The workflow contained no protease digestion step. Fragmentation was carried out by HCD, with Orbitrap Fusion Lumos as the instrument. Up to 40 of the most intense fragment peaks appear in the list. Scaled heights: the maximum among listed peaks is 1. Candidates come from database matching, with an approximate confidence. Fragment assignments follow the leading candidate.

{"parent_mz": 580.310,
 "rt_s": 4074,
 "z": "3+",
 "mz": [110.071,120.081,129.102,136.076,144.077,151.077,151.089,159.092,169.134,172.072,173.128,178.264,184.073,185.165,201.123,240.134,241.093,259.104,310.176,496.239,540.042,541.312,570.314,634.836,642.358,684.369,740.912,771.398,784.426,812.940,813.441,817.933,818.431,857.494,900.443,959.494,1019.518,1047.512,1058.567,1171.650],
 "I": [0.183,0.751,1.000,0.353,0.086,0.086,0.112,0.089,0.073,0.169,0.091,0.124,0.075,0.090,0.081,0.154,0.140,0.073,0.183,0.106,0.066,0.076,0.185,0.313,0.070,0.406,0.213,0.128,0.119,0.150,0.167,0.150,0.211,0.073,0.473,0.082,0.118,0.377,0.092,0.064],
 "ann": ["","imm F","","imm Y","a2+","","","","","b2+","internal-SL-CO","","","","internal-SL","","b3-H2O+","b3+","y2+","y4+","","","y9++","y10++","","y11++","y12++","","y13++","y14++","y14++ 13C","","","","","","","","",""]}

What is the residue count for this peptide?
Residues: 15.

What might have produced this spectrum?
{"NGSLVEIRNFLGEKY": 0.99}

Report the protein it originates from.
Large ribosomal subunit protein uL6 (RPL9, P32969), residues 108 to 122.